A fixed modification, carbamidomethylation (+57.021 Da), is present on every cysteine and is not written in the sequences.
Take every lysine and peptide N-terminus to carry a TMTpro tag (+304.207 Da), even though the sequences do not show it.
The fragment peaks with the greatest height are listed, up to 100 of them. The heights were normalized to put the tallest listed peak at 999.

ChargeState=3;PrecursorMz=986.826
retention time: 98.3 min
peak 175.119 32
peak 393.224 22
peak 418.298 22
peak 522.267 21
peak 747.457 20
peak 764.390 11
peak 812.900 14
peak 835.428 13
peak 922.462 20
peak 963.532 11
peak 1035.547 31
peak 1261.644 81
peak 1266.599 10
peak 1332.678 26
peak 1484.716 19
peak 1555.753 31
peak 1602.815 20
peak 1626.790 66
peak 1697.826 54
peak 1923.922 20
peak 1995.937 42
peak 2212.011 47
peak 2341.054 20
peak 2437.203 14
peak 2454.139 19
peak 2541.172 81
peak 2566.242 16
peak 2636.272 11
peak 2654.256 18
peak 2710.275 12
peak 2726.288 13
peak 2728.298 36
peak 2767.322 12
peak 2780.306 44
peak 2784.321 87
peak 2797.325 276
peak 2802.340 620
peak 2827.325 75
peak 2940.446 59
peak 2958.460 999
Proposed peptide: LSLESEGANEGAAAAPELSALEEAFR and a sodium ion in place of a proton (+21.982 Da), position not fixed by the fragments
Certainty: high
Alternative assignments: none in contention
From protein: Tubulin polymerization-promoting protein (Tppp, D3ZQL7)
Location: 30-55
Species: Rattus norvegicus
Peak assignments:
ion	m/z
y1	175.119
y3	393.224
b1	418.298
y4	522.267
b4	747.457
y6	764.390
y7	835.428
y8	922.462
b6	963.532
y9	1035.547
y11	1261.644
y12	1332.678
b12	1484.716
b13	1555.753
y16	1602.815
b14	1626.790
b15	1697.826
b17	1923.922
y20	1995.937
y22	2212.011
y23	2341.054
b22	2437.203
y24	2454.139
y25	2541.172
b23	2566.242
b25-NH3	2767.322
prec	2958.460

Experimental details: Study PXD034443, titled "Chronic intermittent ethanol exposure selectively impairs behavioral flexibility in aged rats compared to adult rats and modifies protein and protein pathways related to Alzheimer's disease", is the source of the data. The analysed material came from Rattus norvegicus. The sample: material: hippocampus; time: young adult (8 weeks old at start); tmt mix: ethanol gavage and water gavage rats; fraction: 16. The sample was digested using trypsin. Instrument of acquisition: Q Exactive HF.